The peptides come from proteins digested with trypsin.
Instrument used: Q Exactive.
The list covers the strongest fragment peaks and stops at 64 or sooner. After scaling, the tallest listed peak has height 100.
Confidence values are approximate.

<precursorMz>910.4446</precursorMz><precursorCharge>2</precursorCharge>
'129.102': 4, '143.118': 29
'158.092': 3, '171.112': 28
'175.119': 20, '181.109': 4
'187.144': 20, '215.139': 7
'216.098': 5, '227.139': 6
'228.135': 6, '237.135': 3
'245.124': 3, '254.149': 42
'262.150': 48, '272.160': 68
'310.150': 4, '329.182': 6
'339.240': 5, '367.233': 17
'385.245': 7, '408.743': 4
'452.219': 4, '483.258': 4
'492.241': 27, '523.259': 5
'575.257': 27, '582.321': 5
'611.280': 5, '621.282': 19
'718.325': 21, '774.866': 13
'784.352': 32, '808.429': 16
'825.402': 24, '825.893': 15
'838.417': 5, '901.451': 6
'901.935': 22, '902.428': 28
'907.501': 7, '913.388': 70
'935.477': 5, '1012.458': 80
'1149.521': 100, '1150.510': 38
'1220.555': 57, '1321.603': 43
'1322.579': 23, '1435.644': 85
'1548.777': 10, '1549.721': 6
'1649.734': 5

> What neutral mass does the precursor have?
Taking the proton mass 1.00728 off the m/z and then multiplying by 2 gives 1818.875 Da.

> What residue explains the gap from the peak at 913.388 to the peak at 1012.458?
It works out to 99.070, which fits valine (V) (residue mass 99.068).

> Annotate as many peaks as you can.
143.118 is a_2, 158.092 is y_1-NH3, 171.112 is b_2, 175.119 is y_1, 187.144 is int IT-CO, 215.139 is int IT, 216.098 is int NT, 228.135 is int IN, 237.135 is int HV, 245.124 is y_2-NH3, 254.149 is b_3-H2O, 262.150 is y_2, 272.160 is b_3, 310.150 is int TAH, 329.182 is int TIN, 367.233 is b_4-H2O, 385.245 is b_4, 492.241 is y_4, 575.257 is y_9++, 582.321 is b_6-H2O, 621.282 is y_5, 718.325 is y_12++, 774.866 is y_13++, 784.352 is y_6, 808.429 is b_8, 901.935 is prec-NH3++, 907.501 is b_9, 913.388 is y_7, 1012.458 is y_8, 1149.521 is y_9, 1220.555 is y_10, 1321.603 is y_11, 1435.644 is y_12

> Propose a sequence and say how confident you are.
  GITINTAHVEYETESR	confident, 99%